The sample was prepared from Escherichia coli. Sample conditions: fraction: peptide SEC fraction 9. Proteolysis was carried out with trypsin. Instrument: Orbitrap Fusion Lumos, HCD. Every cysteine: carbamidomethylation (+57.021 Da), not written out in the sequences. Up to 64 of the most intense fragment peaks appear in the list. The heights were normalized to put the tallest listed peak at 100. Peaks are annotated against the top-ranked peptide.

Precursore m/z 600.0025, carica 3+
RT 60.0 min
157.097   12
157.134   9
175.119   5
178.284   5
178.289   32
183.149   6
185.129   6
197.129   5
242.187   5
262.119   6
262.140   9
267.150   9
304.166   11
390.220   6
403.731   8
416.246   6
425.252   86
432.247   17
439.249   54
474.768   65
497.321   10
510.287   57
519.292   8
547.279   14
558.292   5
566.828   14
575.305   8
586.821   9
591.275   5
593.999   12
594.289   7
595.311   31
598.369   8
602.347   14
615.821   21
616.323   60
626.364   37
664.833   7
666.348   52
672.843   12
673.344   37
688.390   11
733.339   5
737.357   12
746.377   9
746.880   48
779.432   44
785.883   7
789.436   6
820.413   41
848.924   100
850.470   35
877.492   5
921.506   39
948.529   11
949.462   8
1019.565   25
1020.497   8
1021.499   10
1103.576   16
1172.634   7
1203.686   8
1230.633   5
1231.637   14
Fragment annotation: 262.140 y2; 432.247 y4; 595.311 y5; 666.348 y6; 779.432 y7; 390.220 y7^2; 850.470 y8; 921.506 y9; 1172.634 y12; 586.821 y12^2; 497.321 b4; 626.364 b5; 403.731 b7^2; 877.492 b8; 439.249 b8^2; 948.529 b9; 474.768 b9^2; 1019.565 b10; 510.287 b10^2; 566.828 b11^2; 1203.686 b12; 602.347 b12^2; 598.369 a5; 593.999 p-18^3; 157.134 internal AL-28; 185.129 internal AL
Leading candidate: RIINEPT(-h2o)AAALAYGLDK
Confidence: 85%
Close rivals: none
PTMs: dehydration on T7 | Elemental formula: C81H132N22O24 | Calculated monoisotopic mass: 1796.9785 Da | Error: +4.0 ppm | Explained intensity: 47% | Bonds covered: 10 of 16 | Protein match: Chaperone protein DnaK (dnaK, P0A6Z0) | Protein positions: 167-183